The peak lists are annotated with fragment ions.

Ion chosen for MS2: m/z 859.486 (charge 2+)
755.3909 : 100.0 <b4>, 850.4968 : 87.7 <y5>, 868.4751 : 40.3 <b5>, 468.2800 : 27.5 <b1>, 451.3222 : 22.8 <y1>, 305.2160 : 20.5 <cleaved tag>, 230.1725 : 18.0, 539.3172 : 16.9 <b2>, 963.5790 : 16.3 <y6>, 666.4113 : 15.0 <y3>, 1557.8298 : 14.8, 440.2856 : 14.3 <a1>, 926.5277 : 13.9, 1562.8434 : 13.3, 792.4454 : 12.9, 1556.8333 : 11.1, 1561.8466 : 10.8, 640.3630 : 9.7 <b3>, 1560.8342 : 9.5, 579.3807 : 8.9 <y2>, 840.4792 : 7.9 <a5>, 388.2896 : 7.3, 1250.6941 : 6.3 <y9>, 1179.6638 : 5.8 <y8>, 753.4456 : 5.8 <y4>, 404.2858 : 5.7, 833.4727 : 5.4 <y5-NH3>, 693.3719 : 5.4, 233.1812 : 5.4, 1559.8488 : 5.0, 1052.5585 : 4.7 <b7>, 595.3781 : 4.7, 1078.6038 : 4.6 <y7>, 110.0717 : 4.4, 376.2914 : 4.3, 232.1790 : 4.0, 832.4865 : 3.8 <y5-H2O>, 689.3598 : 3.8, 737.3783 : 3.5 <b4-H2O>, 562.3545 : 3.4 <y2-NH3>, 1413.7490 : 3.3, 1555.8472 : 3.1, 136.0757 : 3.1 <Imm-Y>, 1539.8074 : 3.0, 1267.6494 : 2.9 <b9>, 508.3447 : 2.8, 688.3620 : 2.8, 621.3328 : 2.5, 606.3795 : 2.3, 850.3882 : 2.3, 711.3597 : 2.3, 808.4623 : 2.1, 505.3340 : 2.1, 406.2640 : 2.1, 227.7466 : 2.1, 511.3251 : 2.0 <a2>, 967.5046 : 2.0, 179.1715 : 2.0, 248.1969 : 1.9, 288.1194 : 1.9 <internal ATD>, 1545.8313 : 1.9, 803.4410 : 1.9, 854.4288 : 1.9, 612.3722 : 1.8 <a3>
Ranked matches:
#1 [TMTpro]-YATDIPSSQK[TMTpro] 99%
Mods: a TMTpro tag on the N-terminus and a TMTpro tag on K10 | Explained intensity: 69% | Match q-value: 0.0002 | Protein match: Adenomatous polyposis coli protein (APC, P25054) | Position in protein: 1183-1192 | Species: Homo sapiens | Residues whose order the peaks leave open: none

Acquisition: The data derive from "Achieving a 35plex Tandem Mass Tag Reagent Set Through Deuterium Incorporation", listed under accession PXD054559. The sample derives from Homo sapiens. Conditions of this sample: material: cells. Protease: trypsin. Fragmentation | HCD.